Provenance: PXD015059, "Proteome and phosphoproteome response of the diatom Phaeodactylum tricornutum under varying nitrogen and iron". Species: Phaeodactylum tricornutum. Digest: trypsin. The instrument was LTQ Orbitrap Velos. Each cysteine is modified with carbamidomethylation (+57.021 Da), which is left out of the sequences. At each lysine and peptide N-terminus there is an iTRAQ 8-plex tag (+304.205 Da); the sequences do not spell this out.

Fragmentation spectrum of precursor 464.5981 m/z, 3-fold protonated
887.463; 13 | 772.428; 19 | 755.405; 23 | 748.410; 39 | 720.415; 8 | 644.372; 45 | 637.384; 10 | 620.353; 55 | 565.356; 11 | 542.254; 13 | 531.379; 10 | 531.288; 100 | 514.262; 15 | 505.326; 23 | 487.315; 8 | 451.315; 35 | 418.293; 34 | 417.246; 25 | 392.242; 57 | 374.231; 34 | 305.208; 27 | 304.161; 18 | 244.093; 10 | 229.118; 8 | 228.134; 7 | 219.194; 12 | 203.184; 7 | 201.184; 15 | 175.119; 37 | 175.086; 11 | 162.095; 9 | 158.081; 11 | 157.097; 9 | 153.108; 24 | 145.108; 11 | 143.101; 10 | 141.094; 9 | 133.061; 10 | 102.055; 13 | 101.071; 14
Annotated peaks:
101.071,Q immonium
102.055,E immonium
175.119,y1+
228.134,int LN
229.118,int LD
244.093,int DQ
304.161,y2+
392.242,b1+
417.246,y3+
487.315,b2-H2O+
505.326,b2+
514.262,y4-NH3+
531.288,y4+
620.353,b3+
644.372,y5+
720.415,a4+
748.410,b4+
755.405,y6-NH3+
772.428,y6+
887.463,y7+
ID: SLDQLNIER
Confidence: 99%
Mods: only the fixed ones
Elemental formula: C52[13C]7H102N17[15N]O20
Monoisotopic mass: 1390.7723 Da
Mass error: +0.1 ppm
Matched intensity: 63%
Protein match: Inositol polyphosphate-related phosphatase domain-containing protein (PTTT1_LOCUS26872, A0A8J9X373)
Protein positions: 243-251
Precursor neutral mass: 1390.772 Da
Residues whose order the peaks leave open: none